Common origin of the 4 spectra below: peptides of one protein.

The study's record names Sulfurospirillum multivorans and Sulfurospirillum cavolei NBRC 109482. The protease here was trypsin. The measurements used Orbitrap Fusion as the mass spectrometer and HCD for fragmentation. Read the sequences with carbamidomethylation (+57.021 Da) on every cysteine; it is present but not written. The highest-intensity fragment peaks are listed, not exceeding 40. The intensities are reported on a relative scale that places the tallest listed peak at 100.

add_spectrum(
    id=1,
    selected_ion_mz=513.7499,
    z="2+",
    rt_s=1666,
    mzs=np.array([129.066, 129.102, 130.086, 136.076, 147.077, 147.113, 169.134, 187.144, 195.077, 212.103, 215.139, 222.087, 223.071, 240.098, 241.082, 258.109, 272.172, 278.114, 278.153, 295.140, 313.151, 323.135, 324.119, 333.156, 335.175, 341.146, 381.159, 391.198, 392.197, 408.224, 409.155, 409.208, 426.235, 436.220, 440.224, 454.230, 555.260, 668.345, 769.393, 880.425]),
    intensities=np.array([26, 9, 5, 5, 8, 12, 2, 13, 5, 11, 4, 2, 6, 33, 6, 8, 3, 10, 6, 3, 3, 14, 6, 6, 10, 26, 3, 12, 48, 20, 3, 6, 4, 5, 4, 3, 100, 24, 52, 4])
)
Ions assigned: 147.113 y1; 278.153 y2; 335.175 y3; 392.197 y4; 555.260 y5; 668.345 y6; 769.393 y7; 258.109 b2; 129.102 y1-H2O; 130.086 y1-NH3; 880.425 y8-NH3; 440.224 y8-H2O^2; 240.098 b2-H2O; 241.082 b2-NH3; 341.146 b3-H2O; 454.230 b4-H2O; 187.144 int(TI-CO); 215.139 int(TI); 278.114 int(YGG); 391.198 int(IYGG); 409.155 int(YGGM); 136.076 Imm-Y
Top hit: EQTIYGGMK
Confidence: almost certain, 99%

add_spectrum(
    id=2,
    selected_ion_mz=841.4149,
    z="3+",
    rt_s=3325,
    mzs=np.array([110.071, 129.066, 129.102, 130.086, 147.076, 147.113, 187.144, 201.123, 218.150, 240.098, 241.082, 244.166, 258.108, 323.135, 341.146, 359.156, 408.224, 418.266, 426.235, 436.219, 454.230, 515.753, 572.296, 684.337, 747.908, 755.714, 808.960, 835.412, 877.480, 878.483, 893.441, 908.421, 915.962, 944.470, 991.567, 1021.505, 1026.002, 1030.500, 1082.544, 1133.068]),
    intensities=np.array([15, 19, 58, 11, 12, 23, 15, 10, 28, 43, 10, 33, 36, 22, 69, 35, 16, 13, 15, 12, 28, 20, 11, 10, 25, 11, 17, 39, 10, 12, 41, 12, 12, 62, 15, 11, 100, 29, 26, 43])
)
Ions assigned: 147.113 y1; 218.150 y2; 418.266 y4; 893.441 y8; 1030.500 y9; 515.753 y9^2; 572.296 y10^2; 915.962 y16^2; 944.470 y17^2; 1026.002 y18^2; 1082.544 y19^2; 1133.068 y20^2; 755.714 y20^3; 258.108 b2; 359.156 b3; 129.102 y1-H2O; 130.086 y1-NH3; 201.123 y2-NH3; 240.098 b2-H2O; 241.082 b2-NH3; 341.146 b3-H2O; 454.230 b4-H2O; 835.412 parent-H2O^3; 110.071 Imm-H
Top hit: EQTIYGGMKLEEIHSQMETVAK
Confidence: almost certain, 99%

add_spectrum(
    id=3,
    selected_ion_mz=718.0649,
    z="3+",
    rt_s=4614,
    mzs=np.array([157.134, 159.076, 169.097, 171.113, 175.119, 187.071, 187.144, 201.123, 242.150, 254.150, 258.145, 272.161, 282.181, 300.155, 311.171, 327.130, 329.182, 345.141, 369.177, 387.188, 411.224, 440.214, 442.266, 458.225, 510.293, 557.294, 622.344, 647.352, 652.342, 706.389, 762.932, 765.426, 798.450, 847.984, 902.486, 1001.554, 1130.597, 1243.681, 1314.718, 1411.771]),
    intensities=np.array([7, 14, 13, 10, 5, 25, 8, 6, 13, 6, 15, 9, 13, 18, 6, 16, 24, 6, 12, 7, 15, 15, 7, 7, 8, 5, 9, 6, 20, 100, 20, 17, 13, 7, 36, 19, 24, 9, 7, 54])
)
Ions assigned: 175.119 y1; 652.342 y5; 765.426 y6; 902.486 y7; 1001.554 y8; 1130.597 y9; 1243.681 y10; 622.344 y10^2; 1314.718 y11; 1411.771 y12; 706.389 y12^2; 762.932 y13^2; 798.450 y14^2; 847.984 y15^2; 187.071 b2; 300.155 b3; 387.188 b4; 458.225 b5; 557.294 b6; 369.177 b4-H2O; 440.214 b5-H2O; 159.076 a2; 272.161 a3; 169.097 int(PA); 171.113 int(AV); 201.123 int(IS); 242.150 int(AVA); 258.145 int(SAV); 282.181 int(ALP); 329.182 int(SAVA); 411.224 int(PAIE); 510.293 int(PAIEV); 647.352 int(PAIEVH)
Top hit: DAISAVALPAIEVHISNIYR
Confidence: almost certain, 99%

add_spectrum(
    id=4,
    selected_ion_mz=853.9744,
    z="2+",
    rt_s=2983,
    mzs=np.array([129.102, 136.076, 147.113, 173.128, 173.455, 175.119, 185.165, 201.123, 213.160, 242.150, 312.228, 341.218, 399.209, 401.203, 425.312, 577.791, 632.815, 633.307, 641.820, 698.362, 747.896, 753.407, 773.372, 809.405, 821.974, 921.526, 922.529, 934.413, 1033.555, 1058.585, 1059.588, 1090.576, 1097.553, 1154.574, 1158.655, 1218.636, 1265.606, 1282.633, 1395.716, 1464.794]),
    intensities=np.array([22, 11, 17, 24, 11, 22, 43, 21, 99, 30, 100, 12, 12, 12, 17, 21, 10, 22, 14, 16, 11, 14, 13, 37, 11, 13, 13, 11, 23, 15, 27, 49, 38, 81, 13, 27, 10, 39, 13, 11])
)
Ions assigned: 175.119 y1; 399.209 y3; 773.372 y6; 1097.553 y9; 1154.574 y10; 577.791 y10^2; 1282.633 y11; 641.820 y11^2; 1395.716 y12; 698.362 y12^2; 747.896 y13^2; 213.160 b2; 312.228 b3; 425.312 b4; 1033.555 y9-CH4SO; 1090.576 y10-CH4SO; 1218.636 y11-CH4SO; 1265.606 y11-NH3; 632.815 y11-H2O^2; 633.307 y11-NH3^2; 185.165 a2; 821.974 parent-CH4SO^2; 173.128 int(LS-CO); 201.123 int(LS); 242.150 int(IQ); 341.218 int(VIQ)
Top hit: IVVIQGPNLNM(ox)LSHR
Confidence: almost certain, 99%

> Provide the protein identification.
3-dehydroquinate dehydratase (aroQ, A0AA86AKQ7, Sulfurospirillum multivorans).

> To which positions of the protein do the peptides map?
IVVIQGPNLNMLSHR (3-17), EQTIYGGMK (18-26), EQTIYGGMKLEEIHSQMETVAK (18-39), DAISAVALPAIEVHISNIYR (86-105).

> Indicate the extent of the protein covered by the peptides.
57 out of 161 residues (35%).